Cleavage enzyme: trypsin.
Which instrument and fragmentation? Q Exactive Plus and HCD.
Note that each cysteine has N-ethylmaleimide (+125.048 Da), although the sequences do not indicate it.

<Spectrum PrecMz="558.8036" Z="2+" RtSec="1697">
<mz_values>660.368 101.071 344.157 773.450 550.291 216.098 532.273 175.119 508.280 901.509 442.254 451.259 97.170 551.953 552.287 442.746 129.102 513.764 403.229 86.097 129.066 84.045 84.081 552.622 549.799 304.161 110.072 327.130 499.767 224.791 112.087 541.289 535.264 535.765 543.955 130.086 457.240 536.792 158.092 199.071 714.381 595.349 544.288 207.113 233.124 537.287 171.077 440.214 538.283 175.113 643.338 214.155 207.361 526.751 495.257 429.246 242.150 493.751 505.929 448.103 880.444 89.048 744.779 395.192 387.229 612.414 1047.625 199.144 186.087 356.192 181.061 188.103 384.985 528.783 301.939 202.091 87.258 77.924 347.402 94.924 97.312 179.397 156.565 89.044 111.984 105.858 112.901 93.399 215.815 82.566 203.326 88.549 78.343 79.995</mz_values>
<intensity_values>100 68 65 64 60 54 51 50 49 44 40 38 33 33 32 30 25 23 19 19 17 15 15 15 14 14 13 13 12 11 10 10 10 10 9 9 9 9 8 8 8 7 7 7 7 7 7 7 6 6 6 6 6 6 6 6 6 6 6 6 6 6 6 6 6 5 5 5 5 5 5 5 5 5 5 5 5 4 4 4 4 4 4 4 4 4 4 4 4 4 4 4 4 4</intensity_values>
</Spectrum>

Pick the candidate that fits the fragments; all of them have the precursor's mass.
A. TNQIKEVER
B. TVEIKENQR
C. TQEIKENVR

Pick A, TNQIKEVER.

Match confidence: 99%
Fragment assignments: [(660.37, "y5"), (101.07, "immonium Q"), (344.16, "b3"), (773.45, "y6"), (550.29, "prec-NH3++"), (216.10, "b2"), (532.27, "y4"), (175.12, "y1"), (508.28, "y8++"), (901.51, "y7"), (442.25, "y7-H2O++"), (451.26, "y7++"), (442.75, "y7-NH3++"), (403.23, "y3"), (86.10, "immonium L/I"), (84.05, "immonium E-H2O"), (84.08, "immonium K-NH3"), (549.80, "prec-H2O++"), (304.16, "y2"), (327.13, "b3-NH3"), (499.77, "y8-NH3++"), (112.09, "immonium R-NH3"), (457.24, "b4"), (158.09, "y1-NH3"), (199.07, "b2-NH3"), (714.38, "b6"), (440.21, "b4-NH3"), (643.34, "y5-NH3"), (214.16, "internal QI-CO"), (429.25, "a4"), (242.15, "internal QI"), (387.23, "y6++"), (356.19, "internal NQI"), (188.10, "a2")]